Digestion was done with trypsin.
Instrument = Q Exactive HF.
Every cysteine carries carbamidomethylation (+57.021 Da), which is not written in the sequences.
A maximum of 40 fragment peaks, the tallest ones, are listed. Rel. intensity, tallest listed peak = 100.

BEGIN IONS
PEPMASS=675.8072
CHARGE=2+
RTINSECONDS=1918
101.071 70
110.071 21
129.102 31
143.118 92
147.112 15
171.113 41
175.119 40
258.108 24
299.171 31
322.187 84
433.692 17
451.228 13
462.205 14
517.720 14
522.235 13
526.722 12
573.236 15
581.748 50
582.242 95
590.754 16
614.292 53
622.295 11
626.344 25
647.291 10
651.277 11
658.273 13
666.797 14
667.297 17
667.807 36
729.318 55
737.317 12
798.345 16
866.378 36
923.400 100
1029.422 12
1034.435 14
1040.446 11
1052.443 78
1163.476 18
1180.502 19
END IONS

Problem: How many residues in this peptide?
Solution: A total of 11 residues.

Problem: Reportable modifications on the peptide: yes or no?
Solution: The answer is no.

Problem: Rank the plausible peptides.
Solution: {"GLQEGHDYEFR": "almost certain, 99%"}

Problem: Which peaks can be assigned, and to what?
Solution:
immonium Q: 101.071
immonium H: 110.071
a2: 143.118
b2: 171.113
y1: 175.119
int QE: 258.108
b3: 299.171
y2: 322.187
y6++: 433.692
y3: 451.228
y7++: 462.205
y8-H2O++: 517.720
y8++: 526.722
y9-H2O++: 581.748
y9-NH3++: 582.242
y9++: 590.754
y4: 614.292
b6: 622.295
y10++: 647.291
prec-H2O++: 666.797
prec-NH3++: 667.297
y5: 729.318
b7: 737.317
y6: 866.378
y7: 923.400
b9: 1029.422
y8-H2O: 1034.435
y8: 1052.443
y9-NH3: 1163.476
y9: 1180.502

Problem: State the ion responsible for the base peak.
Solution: Peak at m/z 923.400, assigned y7: the last 7 residues (GHDYEFR), charge 1+.

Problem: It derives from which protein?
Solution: non-specific serine/threonine protein kinase (A0A7M7T6N7), residues 3518 to 3528; the same sequence is also encoded elsewhere (other genes: 9).